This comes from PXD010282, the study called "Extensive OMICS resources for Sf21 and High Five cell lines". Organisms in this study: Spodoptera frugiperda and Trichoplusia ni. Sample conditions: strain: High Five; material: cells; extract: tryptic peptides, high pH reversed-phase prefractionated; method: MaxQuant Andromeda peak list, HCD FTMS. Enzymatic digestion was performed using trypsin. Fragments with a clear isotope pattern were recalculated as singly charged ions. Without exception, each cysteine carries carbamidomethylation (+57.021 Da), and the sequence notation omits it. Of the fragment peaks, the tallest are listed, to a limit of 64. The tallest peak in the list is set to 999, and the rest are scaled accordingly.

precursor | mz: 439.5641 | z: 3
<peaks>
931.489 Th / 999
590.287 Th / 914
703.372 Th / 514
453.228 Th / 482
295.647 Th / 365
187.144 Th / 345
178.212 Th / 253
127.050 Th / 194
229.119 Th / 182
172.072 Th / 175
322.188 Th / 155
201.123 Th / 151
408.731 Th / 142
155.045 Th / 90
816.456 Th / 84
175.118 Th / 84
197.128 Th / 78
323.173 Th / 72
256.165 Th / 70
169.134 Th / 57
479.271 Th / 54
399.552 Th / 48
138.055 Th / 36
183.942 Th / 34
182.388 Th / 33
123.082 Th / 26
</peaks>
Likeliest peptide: GNTIDLLHMFR
Conf.: high
Also possible: none close
Elemental formula: C58H93N17O16S
Calculated mass: 1315.6707 Da
Mass error: -0.2 ppm
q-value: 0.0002
From protein: Arp2/3 complex 34 kDa subunit (LOC113507627, A0A7E5X0V4)
Location: 238-248
Protein's organism: Trichoplusia ni
Fragment annotation: b2-NH3 155.045 | b2 172.072 | y1 175.118 | ID-CO internal 201.123 | ID internal 229.119 | y4++ 295.647 | y2 322.188 | y6++ 408.731 | y3 453.228 | y4 590.287 | y5 703.372 | y6 816.456 | y7 931.489